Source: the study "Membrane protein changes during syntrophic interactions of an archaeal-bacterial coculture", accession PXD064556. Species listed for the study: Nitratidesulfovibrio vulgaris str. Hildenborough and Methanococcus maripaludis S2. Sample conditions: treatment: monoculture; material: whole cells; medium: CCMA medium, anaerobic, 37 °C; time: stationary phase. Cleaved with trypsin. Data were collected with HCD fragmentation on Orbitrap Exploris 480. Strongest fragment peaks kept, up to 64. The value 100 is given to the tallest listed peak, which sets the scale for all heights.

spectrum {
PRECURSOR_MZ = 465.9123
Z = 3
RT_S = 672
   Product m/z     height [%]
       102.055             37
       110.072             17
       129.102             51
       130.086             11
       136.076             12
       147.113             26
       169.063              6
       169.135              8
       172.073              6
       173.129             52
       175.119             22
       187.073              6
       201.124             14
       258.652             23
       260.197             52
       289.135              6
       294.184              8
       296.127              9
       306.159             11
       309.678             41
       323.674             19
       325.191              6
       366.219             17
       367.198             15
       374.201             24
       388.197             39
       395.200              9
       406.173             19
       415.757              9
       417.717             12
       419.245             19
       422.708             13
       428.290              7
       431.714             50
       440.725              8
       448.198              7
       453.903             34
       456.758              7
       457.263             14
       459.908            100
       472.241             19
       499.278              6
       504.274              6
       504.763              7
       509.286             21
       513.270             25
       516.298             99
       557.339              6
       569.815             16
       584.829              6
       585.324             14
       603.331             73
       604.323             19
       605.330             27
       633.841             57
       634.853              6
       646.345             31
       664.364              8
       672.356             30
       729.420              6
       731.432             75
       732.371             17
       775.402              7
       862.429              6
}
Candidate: EGAIRHESPLMR
Probability: 99%
Modified residues: none; Calculated mass: 1394.7089 Da; Explained intensity: 53%; Backbone bonds with an ion: 10 of 11; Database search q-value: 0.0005; Neutral mass: 1394.715 Da; Specificity: one end was not made by the enzyme; Order not shown by the fragments: R5-H6
Interpreted peaks: 459.908: parent-H2O^3, 516.298: y4, 603.331: y5, 633.841: y11^2, 431.714: b8-H2O^2, 388.197: b7-H2O^2, 102.055: a1, 646.345: b6-H2O, 605.330: y10^2, 513.270: y8^2, 258.652: y4^2, 175.119: y1, 509.286: b5-H2O, 323.674: b6-H2O^2, 419.245: y3, 110.072: imm(H), 732.371: y6, 569.815: y9^2, 585.324: y5-H2O, 306.159: y2, 440.725: b8^2, 504.763: y8-NH3^2, 862.429: b8-H2O, 169.063: b2-H2O, 289.135: y2-NH3, 187.073: b2, 499.278: y4-NH3